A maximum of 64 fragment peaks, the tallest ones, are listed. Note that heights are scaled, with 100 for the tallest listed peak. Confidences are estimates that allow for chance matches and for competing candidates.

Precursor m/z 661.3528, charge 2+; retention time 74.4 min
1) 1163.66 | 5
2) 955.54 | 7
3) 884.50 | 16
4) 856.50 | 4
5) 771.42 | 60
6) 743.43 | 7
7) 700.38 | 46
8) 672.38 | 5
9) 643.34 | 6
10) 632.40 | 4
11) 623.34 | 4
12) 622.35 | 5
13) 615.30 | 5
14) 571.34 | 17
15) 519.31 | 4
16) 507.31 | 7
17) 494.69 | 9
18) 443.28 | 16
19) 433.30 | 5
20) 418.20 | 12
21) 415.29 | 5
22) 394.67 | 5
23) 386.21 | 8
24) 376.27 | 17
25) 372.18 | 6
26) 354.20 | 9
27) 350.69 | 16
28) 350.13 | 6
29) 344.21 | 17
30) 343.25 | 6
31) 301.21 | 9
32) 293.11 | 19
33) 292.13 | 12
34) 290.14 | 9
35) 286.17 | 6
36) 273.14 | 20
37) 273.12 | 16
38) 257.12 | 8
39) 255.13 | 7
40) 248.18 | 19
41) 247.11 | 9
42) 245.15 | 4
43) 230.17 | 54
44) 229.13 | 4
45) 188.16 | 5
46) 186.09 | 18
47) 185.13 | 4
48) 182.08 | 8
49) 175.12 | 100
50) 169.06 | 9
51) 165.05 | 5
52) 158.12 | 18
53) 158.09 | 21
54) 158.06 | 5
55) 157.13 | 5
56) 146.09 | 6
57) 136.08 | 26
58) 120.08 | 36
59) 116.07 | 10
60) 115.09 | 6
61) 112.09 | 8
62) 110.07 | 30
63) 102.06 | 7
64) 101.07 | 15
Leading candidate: (tmt)-NVQEAIAGQY 99%
Modifications: a TMT 6/10/11-plex tag on the N-terminus; Molecular formula: C55[13C]4H93N14[15N]O19; Theoretical neutral mass: 1320.6877 Da; Precursor error: +2.6 ppm; Explained intensity: 40%; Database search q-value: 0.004; Organism: Felis catus; Precursor neutral mass: 1320.691 Da; Stretches of unproven order: G8-Q9
Peak annotations: {"immonium Q": 101.07, "immonium E": 102.06, "immonium Y": 136.08, "y1": 182.08, "whole tag": 230.17, "AGQ internal": 257.12, "y2-H2O": 292.13, "y2-NH3": 293.11, "b1": 344.21, "y3-NH3": 350.13, "a2": 415.29, "b2": 443.28, "b3": 571.34, "a4": 672.38, "b4": 700.38, "a5": 743.43, "b5": 771.42, "b6": 884.50, "b7": 955.54}

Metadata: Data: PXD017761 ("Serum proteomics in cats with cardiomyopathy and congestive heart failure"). Sample species: Felis catus. Experimental condition: material: serum. Peptides were produced with trypsin as the protease. Measured on Q Exactive.